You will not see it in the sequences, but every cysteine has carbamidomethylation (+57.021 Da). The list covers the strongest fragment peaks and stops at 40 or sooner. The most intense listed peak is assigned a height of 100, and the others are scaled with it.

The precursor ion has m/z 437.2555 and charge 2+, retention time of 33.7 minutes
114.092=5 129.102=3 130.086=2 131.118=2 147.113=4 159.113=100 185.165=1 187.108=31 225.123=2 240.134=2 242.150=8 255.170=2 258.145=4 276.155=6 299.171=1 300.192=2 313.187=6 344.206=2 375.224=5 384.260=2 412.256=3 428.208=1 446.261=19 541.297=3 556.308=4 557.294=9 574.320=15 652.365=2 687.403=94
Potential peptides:
  SVLQAVQ[Deamidated]K (likely)
  SVIQAVQ[Deamidated]K (unlikely)
I/L variants: identical fragment masses.
Observed mass: 872.496 Da
Peak assignments (best match): 129.10 = y1-H2O, 130.09 = y1-NH3, 147.11 = y1, 159.11 = a2, 187.11 = b2, 242.15 = internal LQ, 258.15 = y2-H2O, 276.16 = y2, 299.17 = internal QAV, 300.19 = b3, 313.19 = internal LQA, 344.21 = y6 2+, 375.22 = y3, 412.26 = internal VLQA, 446.26 = y4, 557.29 = y5-NH3, 574.32 = y5, 687.40 = y6

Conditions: Taxon: Homo sapiens. For digestion, trypsin was used. Dissociation method: HCD.